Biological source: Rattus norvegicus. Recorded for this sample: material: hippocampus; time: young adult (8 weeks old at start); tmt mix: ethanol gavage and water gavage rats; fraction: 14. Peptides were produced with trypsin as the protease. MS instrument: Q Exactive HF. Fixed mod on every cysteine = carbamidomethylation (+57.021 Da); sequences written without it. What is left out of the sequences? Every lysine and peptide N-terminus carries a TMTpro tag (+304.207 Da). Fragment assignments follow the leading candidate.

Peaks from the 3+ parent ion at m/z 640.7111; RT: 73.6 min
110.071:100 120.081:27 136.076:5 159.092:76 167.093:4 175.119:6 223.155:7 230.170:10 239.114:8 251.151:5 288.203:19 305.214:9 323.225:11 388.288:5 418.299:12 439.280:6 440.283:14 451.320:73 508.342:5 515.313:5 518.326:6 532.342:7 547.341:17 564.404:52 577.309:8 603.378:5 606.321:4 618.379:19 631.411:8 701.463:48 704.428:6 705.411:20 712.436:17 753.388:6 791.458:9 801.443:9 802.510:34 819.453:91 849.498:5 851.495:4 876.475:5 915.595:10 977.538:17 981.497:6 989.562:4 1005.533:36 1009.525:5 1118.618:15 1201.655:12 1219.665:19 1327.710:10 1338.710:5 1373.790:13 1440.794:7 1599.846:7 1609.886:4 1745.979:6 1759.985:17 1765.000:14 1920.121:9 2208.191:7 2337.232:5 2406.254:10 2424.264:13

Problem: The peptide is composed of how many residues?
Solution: It contains 11 residues.

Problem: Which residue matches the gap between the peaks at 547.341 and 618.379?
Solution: The gap comes to 71.038. The residue that fits is alanine (A), residue mass 71.037.

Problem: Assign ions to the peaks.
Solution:
110.071 imm. H
159.092 imm. W
223.155 internal-HI-CO
239.114 internal-TH
251.151 internal-HI
305.214 tag ion
418.299 b1+
451.320 y1+
547.341 b2+
564.404 y2+
618.379 b3+
701.463 y3+
705.411 b4+
791.458 a5+
801.443 b5-H2O+
802.510 y4+
819.453 b5+
915.595 y5+
977.538 a6+
1005.533 b6+
1118.618 b7+
1201.655 b8-H2O+
1219.665 b8+
1338.710 b9-H2O+
1373.790 y9+
1920.121 precursor+

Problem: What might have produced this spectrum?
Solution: LEASNWLTHIK - 99%

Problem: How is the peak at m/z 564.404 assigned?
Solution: The peak at m/z 564.404 comes from y2+, that is, the last 2 residues (IK), charge 1+.

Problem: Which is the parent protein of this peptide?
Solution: Myotubularin-related protein 9 (Mtmr9, A6K6G4), residues 299 to 309.